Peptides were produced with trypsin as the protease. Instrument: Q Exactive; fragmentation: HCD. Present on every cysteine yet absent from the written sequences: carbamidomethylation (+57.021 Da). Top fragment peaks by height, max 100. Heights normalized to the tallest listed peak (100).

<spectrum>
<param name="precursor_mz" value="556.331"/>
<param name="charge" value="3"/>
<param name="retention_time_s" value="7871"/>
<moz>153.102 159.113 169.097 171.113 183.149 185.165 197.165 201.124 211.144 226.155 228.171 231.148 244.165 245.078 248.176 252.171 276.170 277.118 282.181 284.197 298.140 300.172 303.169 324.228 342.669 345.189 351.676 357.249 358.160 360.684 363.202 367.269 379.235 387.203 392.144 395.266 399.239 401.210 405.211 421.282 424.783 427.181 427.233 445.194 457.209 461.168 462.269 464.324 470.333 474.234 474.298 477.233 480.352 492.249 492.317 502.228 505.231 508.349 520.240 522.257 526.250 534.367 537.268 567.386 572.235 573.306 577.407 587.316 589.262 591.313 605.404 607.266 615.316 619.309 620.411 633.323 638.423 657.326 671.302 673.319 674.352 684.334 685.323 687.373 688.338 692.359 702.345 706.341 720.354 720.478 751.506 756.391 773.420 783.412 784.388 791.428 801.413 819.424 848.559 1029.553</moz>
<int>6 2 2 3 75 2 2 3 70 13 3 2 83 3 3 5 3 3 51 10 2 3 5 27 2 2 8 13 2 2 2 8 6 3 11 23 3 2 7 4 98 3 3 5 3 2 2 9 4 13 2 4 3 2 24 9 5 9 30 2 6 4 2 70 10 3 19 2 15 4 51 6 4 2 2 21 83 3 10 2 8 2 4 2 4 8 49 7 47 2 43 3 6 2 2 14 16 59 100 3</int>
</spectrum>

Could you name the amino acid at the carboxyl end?
Lysine (K).

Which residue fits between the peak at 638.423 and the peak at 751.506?
That is a gap of 113.083, so it matches leucine or isoleucine (L/I) (residue mass 113.084).

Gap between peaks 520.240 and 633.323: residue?
The residue matching the gap of 113.083 is leucine or isoleucine (L/I), residue mass 113.084.

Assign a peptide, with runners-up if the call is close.
KFEDISVPLAPLLPK [almost certain]

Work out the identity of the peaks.
169.097 -> internal-AP; 183.149 -> internal-PL-CO; 201.124 -> internal-IS; 211.144 -> internal-PL; 226.155 -> y2-H2O+; 244.165 -> y2+; 245.078 -> internal-ED; 248.176 -> a2+; 276.170 -> b2+; 277.118 -> internal-FE; 282.181 -> internal-PLA; 284.197 -> y5++; 324.228 -> internal-PLL; 351.676 -> b6-H2O++; 357.249 -> y3+; 358.160 -> internal-EDI; 360.684 -> b6++; 379.235 -> internal-PLAP; 387.203 -> b3-H2O+; 392.144 -> internal-FED; 395.266 -> internal-LAPL; 401.210 -> b7-H2O++; 405.211 -> b3+; 421.282 -> internal-PLLP; 424.783 -> y8++; 445.194 -> internal-EDIS; 470.333 -> y4+; 492.317 -> internal-PLAPL; 502.228 -> b4-H2O+; 505.231 -> internal-FEDI; 520.240 -> b4+; 567.386 -> y5+; 605.404 -> internal-PLAPLL; 615.316 -> b5-H2O+; 633.323 -> b5+; 638.423 -> y6+; 692.359 -> a6+; 702.345 -> b6-H2O+; 720.354 -> b6+; 751.506 -> y7+; 791.428 -> a7+; 801.413 -> b7-H2O+; 819.424 -> b7+; 848.559 -> y8+; 1029.553 -> b9+

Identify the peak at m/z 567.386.
m/z 567.386 is assigned as y5+, that is, the last 5 residues (PLLPK), charge 1+.

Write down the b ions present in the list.
b2, b3, b4, b5, b6, b7 and b9.